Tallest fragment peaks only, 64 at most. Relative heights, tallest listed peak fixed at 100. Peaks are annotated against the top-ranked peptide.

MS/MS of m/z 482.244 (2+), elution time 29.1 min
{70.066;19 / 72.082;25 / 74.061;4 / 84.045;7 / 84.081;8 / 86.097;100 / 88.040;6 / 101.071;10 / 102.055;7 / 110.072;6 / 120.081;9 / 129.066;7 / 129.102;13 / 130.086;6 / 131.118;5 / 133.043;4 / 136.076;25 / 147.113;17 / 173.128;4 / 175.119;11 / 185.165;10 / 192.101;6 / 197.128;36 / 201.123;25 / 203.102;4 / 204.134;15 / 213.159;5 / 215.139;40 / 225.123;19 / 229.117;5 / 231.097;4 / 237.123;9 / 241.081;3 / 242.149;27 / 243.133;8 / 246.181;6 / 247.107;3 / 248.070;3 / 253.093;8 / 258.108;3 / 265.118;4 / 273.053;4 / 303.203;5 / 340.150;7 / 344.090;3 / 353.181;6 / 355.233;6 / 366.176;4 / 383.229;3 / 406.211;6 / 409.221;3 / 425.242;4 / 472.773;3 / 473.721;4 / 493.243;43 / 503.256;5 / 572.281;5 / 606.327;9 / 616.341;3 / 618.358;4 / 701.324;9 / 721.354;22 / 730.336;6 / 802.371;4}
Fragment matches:
m/z 147.113: y1
m/z 246.181: y2
m/z 406.211: y3
m/z 493.243: y4
m/z 606.327: y5
m/z 721.354: y6
m/z 243.133: b2
m/z 129.102: y1-H2O
m/z 130.086: y1-NH3
m/z 225.123: b2-H2O
m/z 340.150: b3-H2O
m/z 102.055: a1
m/z 215.139: a2
m/z 173.128: IS-CO internal
m/z 201.123: IS internal
m/z 229.117: ID internal
m/z 248.070: SC(cam) internal
m/z 72.082: Imm-V
m/z 84.045: Imm-E-H2O
m/z 84.081: Imm-K-NH3
m/z 86.097: Imm-L/I
m/z 88.040: Imm-D
m/z 133.043: Imm-C(cam)
Interpretation: EIDISC(cam)VK, firm
Mods: carbamidomethylation on C6
Calculated mass: 962.4743 Da
Explained intensity: 55%
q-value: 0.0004
Protein: Ephrin type-B receptor 2 (EPHB2, P29323)
Location: 615-622
Organism: Homo sapiens
Measured neutral mass: 962.473 Da
Residues the ladder does not order: E1-I2

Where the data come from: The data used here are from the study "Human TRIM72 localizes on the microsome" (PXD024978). Sampled organism(s): Homo sapiens. Recorded for this sample: strain: HEK293T; material: TRIM72-bound microvesicle fraction (size exclusion chromatography); genotype: overexpression of 2xStrep-tagged human TRIM72; time: 48 h after transfection; extract: streptactin affinity purification and size exclusion fraction, FASP digest. Protease for the digest: trypsin. Precursors were fragmented using HCD; instrument: Q Exactive.